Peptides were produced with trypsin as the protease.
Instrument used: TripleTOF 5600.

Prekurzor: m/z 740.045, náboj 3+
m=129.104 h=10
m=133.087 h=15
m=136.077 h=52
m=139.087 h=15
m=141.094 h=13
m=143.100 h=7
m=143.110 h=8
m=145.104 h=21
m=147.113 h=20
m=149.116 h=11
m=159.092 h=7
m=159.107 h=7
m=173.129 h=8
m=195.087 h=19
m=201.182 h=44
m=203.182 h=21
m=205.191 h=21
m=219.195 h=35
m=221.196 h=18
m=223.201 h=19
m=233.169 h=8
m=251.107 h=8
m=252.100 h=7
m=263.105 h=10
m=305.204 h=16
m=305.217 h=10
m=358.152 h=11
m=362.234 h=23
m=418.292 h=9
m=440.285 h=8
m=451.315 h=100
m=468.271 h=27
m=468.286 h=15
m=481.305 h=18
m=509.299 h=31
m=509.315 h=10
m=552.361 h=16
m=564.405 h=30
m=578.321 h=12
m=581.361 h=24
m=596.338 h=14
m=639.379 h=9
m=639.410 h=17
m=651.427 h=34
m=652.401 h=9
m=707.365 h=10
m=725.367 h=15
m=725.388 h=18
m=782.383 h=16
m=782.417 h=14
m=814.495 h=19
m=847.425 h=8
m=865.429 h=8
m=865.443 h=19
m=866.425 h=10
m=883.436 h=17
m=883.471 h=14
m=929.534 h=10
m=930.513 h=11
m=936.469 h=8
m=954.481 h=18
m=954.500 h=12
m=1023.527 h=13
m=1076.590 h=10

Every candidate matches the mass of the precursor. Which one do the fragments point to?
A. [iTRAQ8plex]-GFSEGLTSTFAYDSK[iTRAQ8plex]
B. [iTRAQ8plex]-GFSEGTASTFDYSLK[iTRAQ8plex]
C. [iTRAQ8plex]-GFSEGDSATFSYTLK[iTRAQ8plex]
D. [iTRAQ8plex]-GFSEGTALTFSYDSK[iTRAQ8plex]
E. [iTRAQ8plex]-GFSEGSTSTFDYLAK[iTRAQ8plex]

Answer: B

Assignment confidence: 0.90
Assigned peaks: 136.077 [imm(Y)] | 362.234 [b1] | 451.315 [y1] | 481.305 [a2] | 509.299 [b2] | 564.405 [y2] | 578.321 [b3-H2O] | 596.338 [b3] | 651.427 [y3] | 707.365 [b4-H2O] | 725.367 [b4] | 814.495 [y4] | 865.429 [b6-H2O] | 883.436 [b6] | 929.534 [y5] | 936.469 [b7-H2O] | 954.481 [b7] | 1076.590 [y6]